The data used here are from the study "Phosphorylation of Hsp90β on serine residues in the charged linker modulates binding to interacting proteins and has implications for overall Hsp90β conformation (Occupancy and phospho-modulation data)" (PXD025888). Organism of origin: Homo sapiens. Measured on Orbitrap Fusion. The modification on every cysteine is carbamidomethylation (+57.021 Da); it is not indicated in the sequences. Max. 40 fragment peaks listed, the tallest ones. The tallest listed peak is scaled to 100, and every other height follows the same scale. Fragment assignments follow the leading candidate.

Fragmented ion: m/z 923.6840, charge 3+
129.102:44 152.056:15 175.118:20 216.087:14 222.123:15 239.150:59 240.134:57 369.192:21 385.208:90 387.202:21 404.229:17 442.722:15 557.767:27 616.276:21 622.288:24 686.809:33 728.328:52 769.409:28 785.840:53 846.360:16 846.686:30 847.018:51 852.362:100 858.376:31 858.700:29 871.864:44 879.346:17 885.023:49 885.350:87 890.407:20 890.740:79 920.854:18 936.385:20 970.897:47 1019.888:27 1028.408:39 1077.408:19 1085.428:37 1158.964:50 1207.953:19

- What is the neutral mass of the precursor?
  2768.030 Da, found by subtracting 1.00728 from the m/z and multiplying the difference by 3.

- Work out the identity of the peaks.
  {"175.118": "y1", "239.150": "b2-H2O", "240.134": "b2-NH3", "385.208": "y5++", "387.202": "b3-NH3", "404.229": "b3", "442.722": "y6++", "557.767": "y8++", "616.276": "b5-NH3", "622.288": "y9++", "686.809": "y10++", "728.328": "y11-H3PO4++", "769.409": "y5", "785.840": "y12-H3PO4++", "871.864": "y14-H3PO4++", "920.854": "y14++", "936.385": "y15-H3PO4++", "1019.888": "y16-H3PO4++", "1077.408": "y17-H3PO4++", "1207.953": "y19-H3PO4++"}

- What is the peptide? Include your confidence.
  QKFNDS[+79.9663]EGDDT[+79.9663]EETEDYRQFR (firm)

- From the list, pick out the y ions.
  y1, y5, y6, y8, y9, y10 and y14.

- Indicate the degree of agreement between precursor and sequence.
  Error +0.9 ppm vs. calculated m/z 923.6832.

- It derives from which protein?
  Bcl-2-associated transcription factor 1 (BCLAF1, Q9NYF8), residues 392 to 412.

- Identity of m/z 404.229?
  Peak at m/z 404.229, assigned b3: the first 3 residues (QKF), charge 1+.